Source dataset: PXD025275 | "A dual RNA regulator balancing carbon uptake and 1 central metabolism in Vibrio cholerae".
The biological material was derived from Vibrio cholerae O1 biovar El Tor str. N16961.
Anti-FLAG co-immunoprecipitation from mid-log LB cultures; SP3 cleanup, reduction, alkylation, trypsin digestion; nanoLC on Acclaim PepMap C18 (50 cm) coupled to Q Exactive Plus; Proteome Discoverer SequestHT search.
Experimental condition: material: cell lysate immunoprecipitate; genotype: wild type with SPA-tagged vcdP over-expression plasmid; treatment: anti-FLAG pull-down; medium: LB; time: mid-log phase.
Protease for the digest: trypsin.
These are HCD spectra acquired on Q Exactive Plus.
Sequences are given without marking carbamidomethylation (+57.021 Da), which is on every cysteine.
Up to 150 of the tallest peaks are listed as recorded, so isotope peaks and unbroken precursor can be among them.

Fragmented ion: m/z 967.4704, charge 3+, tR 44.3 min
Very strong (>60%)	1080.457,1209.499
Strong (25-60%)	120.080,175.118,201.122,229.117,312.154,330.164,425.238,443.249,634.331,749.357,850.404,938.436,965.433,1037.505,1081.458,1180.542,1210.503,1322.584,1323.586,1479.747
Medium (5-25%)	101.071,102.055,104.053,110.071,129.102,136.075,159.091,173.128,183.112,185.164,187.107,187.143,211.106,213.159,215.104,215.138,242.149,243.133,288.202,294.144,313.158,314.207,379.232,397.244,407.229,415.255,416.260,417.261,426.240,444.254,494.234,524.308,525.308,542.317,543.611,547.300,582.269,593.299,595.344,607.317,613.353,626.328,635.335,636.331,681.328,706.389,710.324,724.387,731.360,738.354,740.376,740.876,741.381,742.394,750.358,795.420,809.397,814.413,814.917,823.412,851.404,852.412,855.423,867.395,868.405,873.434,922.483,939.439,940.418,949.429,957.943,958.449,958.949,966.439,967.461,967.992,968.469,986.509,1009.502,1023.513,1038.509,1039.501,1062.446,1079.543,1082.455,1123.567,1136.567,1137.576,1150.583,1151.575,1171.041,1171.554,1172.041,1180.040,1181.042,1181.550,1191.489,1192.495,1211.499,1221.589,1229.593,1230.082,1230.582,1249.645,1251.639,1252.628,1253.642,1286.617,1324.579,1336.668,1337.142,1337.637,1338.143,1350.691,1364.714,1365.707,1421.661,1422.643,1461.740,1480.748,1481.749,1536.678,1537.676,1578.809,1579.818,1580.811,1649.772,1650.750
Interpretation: EVTLVAEMIHQLDVIEDDTDSMQIR
Certainty: confident
PTMs: none
Formula: C122H202N32O45S2
Mass error: -1.7 ppm
Explained intensity: 72%
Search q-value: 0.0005
Source protein: Phosphate transport regulator (VC_2441, Q9KPD1)
Species: Vibrio cholerae
Precursor neutral mass: 2899.389 Da
Order taken from the database: E1-V2
Marked peaks: y(1) = 175.118, y(2) = 288.202, y(3) = 416.260, y(4) = 547.300, y(5) = 634.331, y(6) = 749.357, y(7) = 850.404, y(8) = 965.433, y(9) = 1080.457, y(10) = 1209.499, y(11) = 1322.584, y(12) = 1421.661, y(13) = 1536.678, y(14) = 1649.772, y(16)++ = 957.943, y(20)++ = 1180.040, b(2) = 229.117, b(3) = 330.164, b(4) = 443.249, b(5) = 542.317, b(6) = 613.353, b(7) = 742.394, b(8) = 873.434, b(10) = 1123.567, b(11) = 1251.639, b(11)++ = 626.328, b(12) = 1364.714, b(13) = 1479.747, b(13)++ = 740.376, b(14) = 1578.809, y(9)-H2O = 1062.446, y(10)-H2O = 1191.489, y(16)-NH3++ = 949.429, y(20)-H2O++ = 1171.041, b(2)-H2O = 211.106, b(3)-H2O = 312.154, b(4)-H2O = 425.238, b(5)-H2O = 524.308, b(6)-H2O = 595.344, b(7)-H2O = 724.387, b(8)-H2O = 855.423, b(13)-H2O = 1461.740, a(1) = 102.055, a(2) = 201.122, a(4) = 415.255, parent+++ = 967.461, int LV-CO = 185.164, int DV-CO = 187.107, int TL-CO = 187.143, int LV = 213.159, int DV = 215.104, int TL = 215.138, int QL = 242.149, int IE = 243.133, int VTL = 314.207, int HQLD = 494.234, imm(Q) = 101.071, imm(M) = 104.053, imm(H) = 110.071, b(3)-H2O 13C = 313.158, y(3) 13C = 417.261, b(4)-H2O 13C = 426.240, b(4) 13C = 444.254, b(5)-H2O 13C = 525.308, y(5) 13C = 635.335, b(13)++ 13C = 740.876, b(13)++ 13C2 = 741.381, y(6) 13C = 750.358, y(7) 13C = 851.404, y(7) 13C2 = 852.412, y(16)++ 13C = 958.449, y(16)++ 13C2 = 958.949, y(8) 13C = 966.439, y(9) 13C = 1081.458, y(9) 13C2 = 1082.455, y(20)++ 13C = 1180.542, y(20)++ 13C2 = 1181.042, y(20)++ 13C3 = 1181.550, y(10)-H2O 13C = 1192.495, y(10) 13C = 1210.503, y(10) 13C2 = 1211.499, y(11) 13C = 1323.586, y(11) 13C2 = 1324.579, b(12) 13C = 1365.707, b(13) 13C = 1480.748, b(13) 13C2 = 1481.749, y(13) 13C = 1537.676, b(14) 13C = 1579.818, b(14) 13C2 = 1580.811